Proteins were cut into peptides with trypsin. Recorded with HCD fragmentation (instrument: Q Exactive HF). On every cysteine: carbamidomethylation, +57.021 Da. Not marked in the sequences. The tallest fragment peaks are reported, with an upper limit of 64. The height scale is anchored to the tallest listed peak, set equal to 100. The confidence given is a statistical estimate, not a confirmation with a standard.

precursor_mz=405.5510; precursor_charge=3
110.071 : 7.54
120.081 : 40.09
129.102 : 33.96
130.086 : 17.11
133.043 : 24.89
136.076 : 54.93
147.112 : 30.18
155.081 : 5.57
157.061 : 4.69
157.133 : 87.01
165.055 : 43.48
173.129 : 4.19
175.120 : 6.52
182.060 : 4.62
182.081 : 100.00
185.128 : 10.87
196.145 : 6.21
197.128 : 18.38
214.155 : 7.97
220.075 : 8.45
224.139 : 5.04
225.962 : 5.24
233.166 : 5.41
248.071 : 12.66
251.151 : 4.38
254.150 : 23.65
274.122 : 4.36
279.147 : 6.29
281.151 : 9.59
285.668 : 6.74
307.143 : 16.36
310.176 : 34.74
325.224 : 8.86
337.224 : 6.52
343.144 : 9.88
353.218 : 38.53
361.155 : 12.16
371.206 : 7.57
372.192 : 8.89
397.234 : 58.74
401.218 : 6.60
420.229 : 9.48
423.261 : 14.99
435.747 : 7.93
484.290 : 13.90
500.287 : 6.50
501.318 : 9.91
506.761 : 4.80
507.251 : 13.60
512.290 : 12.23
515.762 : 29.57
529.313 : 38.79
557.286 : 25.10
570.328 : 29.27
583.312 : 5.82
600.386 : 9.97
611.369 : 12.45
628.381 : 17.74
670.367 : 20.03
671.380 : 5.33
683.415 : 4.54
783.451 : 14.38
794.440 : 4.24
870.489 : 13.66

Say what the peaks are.
a2 157.133
y1-H2O 129.102
y1 147.112
y8^2 515.762
y4 557.286
immonium C(cam) 133.043
y5 670.367
y1-NH3 130.086
y2 307.143
y6 783.451
y7 870.489
y8-NH3^2 507.251
internal ICS 361.155
b2 185.128
internal ICS-H2O 343.144
y3 420.229
y7^2 435.747
immonium H 110.071
y4^2 279.147
y8-H2O^2 506.761

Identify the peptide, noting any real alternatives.
AICSLIHLCK
Probability: 99%